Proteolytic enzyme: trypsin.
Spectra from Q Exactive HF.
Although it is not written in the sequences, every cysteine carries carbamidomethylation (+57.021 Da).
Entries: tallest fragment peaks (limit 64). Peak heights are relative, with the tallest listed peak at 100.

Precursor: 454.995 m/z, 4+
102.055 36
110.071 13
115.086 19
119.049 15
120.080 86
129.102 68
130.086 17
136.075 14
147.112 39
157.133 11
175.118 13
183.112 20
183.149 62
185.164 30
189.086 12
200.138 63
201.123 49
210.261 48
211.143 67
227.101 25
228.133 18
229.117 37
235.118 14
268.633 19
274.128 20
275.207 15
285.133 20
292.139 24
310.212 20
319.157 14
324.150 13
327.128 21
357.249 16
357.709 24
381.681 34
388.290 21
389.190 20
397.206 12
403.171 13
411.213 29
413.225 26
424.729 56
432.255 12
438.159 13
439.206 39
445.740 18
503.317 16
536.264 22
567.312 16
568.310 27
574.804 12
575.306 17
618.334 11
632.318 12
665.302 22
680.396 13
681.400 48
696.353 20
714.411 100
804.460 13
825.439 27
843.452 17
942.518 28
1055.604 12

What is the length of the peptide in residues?
Its length is 16 residues.

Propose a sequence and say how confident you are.
GPHFPEPLVEPNDLKK
Confidence: 99%
Close rivals: none found

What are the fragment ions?
102.055 [imm. E] | 110.071 [imm. H] | 120.080 [imm. F] | 129.102 [y1-H2O] | 130.086 [y1-NH3] | 147.112 [y1] | 268.633 [b5++] | 274.128 [b3-H2O] | 275.207 [y2] | 292.139 [b3] | 310.212 [internal PLV] | 324.150 [b6-H2O++] | 327.128 [internal PND] | 357.709 [y6++] | 381.681 [b7++] | 388.290 [y3] | 411.213 [a4] | 413.225 [y7-H2O++] | 439.206 [b4] | 503.317 [y4] | 536.264 [b5] | 568.310 [internal PNDLK] | 665.302 [b6] | 714.411 [y6] | 825.439 [y7-H2O] | 843.452 [y7] | 942.518 [y8] | 1055.604 [y9]